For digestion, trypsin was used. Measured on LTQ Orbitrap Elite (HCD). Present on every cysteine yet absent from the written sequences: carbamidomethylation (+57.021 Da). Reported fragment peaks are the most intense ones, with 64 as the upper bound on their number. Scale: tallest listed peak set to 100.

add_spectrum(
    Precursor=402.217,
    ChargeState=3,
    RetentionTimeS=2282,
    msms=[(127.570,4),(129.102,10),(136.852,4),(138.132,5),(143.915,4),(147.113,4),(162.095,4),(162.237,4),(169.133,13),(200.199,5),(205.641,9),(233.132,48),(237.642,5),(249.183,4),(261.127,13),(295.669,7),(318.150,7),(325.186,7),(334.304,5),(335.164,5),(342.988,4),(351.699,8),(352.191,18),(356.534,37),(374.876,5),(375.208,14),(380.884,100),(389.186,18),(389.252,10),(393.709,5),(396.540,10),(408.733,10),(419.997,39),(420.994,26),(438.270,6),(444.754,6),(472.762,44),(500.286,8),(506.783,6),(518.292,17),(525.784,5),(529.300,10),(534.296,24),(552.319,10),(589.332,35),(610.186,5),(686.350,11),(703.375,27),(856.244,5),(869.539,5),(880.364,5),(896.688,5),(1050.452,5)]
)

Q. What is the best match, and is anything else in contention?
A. M(ox)IGAINAENKK
Certainty: secure, 99%
Also possible: none close

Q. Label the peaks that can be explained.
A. 147.113 [y1 +K], 389.252 [y3 +NK], 518.292 [y4 +E], 589.332 [y5 +A], 703.375 [y6 +N], 352.191 [y6^2+], 408.733 [y7^2+ +I], 472.762 [y9^2+ +GA], 529.300 [y10^2+ +I], 261.127 [b2 +M(ox)I], 318.150 [b3 +G], 389.186 [b4 +A], 129.102 [y1-18], 500.286 [y4-18], 686.350 [y6-17], 325.186 [b4-64], 438.270 [b5-64], 552.319 [b6-64], 233.132 [a2], 380.884 [precursor-64^3+], 396.540 [precursor-17^3+]

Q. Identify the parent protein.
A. Aconitate hydratase, mitochondrial (ACO1, P19414), residues 615 to 625.

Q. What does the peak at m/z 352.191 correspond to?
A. The ion y6^2+ gives the peak at m/z 352.191; it corresponds to the last 6 residues (NAENKK), charge 2+.

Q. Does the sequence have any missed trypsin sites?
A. The enzyme failed to cut after K10, giving a count of 1.

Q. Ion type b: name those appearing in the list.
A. b2, b3 and b4.